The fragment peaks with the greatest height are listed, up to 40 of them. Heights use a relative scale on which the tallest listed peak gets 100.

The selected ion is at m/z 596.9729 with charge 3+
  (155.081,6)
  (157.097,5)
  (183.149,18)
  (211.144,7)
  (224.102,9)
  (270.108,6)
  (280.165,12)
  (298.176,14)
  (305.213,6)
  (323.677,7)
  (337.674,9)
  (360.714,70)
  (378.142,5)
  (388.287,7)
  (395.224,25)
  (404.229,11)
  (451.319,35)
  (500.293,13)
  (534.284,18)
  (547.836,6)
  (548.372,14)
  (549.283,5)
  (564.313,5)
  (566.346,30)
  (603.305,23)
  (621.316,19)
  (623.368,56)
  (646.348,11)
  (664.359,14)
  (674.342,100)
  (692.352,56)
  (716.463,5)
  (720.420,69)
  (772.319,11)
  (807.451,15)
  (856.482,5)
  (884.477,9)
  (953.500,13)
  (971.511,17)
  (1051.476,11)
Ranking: {"(tmtpro)-GGDSAPLS(ph)PGDK(tmtpro)": "60%", "(tmtpro)-GGDS(ph)APLSPGDK(tmtpro)": "40%"}
Taxon: Homo sapiens
Neutral mass: 1787.897 Da
Annotated peaks for the first candidate: y1 (451.319) | y2 (566.346) | y3 (623.368) | y4 (720.420) | y4^2 (360.714) | y7^2 (549.283) | b3 (534.284) | b4 (621.316) | b5 (692.352) | y5-H3PO4^2 (395.224) | y7-H3PO4^2 (500.293) | b4-H2O (603.305) | b5-H2O (674.342) | b7-H2O (884.477) | b8-H3PO4 (971.511) | b8-H2O (1051.476) | a5 (664.359) | precursor-H3PO4^3 (564.313) | internal PG (155.081) | internal PL-CO (183.149) | internal PL (211.144) | internal PGD (270.108) | internal PLS(ph) (378.142) | whole tag (305.213)

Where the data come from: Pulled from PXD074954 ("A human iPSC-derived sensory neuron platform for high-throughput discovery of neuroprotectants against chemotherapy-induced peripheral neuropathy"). Organism(s): Homo sapiens. Conditions of this sample: run type: fraction series; extract: Fe-NTA phosphopeptide enrichment; fraction: 23. The digesting enzyme was trypsin. Run on Orbitrap Ascend, fragmented with HCD.